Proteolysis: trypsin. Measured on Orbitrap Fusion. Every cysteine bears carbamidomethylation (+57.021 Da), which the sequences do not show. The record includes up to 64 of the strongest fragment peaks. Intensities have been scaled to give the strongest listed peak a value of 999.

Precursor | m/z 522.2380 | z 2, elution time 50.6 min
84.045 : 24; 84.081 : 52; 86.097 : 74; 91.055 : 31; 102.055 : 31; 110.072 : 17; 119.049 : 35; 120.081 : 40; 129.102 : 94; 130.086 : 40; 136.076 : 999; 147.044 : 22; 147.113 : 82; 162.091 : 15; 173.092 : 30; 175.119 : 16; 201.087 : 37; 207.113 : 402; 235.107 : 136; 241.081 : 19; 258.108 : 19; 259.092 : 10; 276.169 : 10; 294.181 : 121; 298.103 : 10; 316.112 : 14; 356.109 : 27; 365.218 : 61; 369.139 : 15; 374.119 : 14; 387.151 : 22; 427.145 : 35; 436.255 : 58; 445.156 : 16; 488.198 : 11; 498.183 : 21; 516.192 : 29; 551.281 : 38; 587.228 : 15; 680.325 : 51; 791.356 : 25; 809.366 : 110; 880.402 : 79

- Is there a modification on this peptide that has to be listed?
  Modifications to report: none.

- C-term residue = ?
  Lysine, symbol K.

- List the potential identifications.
  - YAEEDAAFK (high)

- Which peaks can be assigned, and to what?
  84.045 immonium E-H2O
84.081 immonium K-NH3
102.055 immonium E
120.081 immonium F
129.102 y1-H2O
130.086 y1-NH3
136.076 immonium Y
147.113 y1
173.092 internal AE-CO
201.087 internal AE
207.113 a2
235.107 b2
241.081 internal EE-H2O
258.108 internal DAA
259.092 internal EE
276.169 y2-H2O
294.181 y2
298.103 internal EDA-H2O
316.112 internal EDA
356.109 internal EED-H2O
365.218 y3
374.119 internal EED
387.151 internal EDAA
436.255 y4
445.156 internal AEED
551.281 y5
680.325 y6
791.356 y7-H2O
809.366 y7
880.402 y8

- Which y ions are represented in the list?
  y1, y2, y3, y4, y5, y6, y7 and y8.

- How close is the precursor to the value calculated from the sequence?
  Since the calculated m/z is 522.2376, the error works out to +0.7 ppm.

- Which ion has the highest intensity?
  The ion immonium Y gives the peak at m/z 136.076; it corresponds to the immonium ion of tyrosine.

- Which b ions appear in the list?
  b2.